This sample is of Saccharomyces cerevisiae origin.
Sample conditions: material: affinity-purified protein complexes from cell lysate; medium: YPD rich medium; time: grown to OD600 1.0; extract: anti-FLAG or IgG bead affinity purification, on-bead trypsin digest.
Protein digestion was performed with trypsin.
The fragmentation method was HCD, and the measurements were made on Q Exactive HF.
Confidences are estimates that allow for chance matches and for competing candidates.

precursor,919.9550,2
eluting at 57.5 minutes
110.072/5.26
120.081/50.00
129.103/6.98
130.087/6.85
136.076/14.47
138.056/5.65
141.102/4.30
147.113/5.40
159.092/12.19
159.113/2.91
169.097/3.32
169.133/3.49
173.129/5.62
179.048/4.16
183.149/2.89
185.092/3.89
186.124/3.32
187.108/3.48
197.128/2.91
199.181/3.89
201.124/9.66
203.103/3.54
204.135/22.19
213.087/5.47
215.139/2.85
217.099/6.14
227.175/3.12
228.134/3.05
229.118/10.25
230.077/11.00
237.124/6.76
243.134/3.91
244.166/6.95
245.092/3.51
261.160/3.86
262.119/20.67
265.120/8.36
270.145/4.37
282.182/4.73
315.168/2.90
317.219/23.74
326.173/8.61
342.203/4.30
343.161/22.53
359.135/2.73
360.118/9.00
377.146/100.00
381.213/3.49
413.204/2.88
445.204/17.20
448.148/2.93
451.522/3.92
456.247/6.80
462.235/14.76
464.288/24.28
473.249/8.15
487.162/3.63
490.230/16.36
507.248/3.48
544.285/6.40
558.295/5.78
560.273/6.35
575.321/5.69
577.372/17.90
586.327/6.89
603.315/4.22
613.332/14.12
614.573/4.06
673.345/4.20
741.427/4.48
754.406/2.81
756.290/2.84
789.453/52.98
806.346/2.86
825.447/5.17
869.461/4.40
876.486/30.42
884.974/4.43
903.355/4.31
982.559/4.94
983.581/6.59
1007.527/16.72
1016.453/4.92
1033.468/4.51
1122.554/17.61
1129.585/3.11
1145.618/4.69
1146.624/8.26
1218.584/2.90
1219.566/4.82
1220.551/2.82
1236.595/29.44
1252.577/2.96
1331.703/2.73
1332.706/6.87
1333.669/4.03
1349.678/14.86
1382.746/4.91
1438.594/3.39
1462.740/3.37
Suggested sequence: none found